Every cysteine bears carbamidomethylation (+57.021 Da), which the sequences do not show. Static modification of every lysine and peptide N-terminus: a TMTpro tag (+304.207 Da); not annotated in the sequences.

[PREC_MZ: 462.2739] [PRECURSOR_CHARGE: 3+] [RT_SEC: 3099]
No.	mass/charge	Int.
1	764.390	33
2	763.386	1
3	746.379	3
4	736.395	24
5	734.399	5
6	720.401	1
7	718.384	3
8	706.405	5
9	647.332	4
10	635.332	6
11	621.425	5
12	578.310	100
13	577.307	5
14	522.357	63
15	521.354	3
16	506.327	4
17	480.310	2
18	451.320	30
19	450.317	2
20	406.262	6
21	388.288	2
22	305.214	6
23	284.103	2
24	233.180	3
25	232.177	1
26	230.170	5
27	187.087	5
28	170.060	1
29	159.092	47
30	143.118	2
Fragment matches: y1 +K at 451.32; y2 +A at 522.36; y3 +V at 621.43; b1 +T at 406.26; b3 +GD at 578.31; b4 +W at 764.39; b4-H2O at 746.38; a4 at 736.40; W immonium at 159.09; cleaved tag at 305.21
Interpretation: TGDWVAK
Probability: 0.98
Modified residues: only the fixed ones
Formula: C51[13C]14H103N11[15N]4O17
Precursor mass error: -0.6 ppm
Cleavages seen: 5 of 6
Taxon: Rattus norvegicus
Neutral mass: 1383.800 Da

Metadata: Material from Rattus norvegicus was analysed. Sample conditions: material: hippocampus; time: aged (70 weeks old at start); tmt mix: ethanol gavage and water gavage rats; fraction: 6. The digestion used trypsin. The instrument was Q Exactive HF.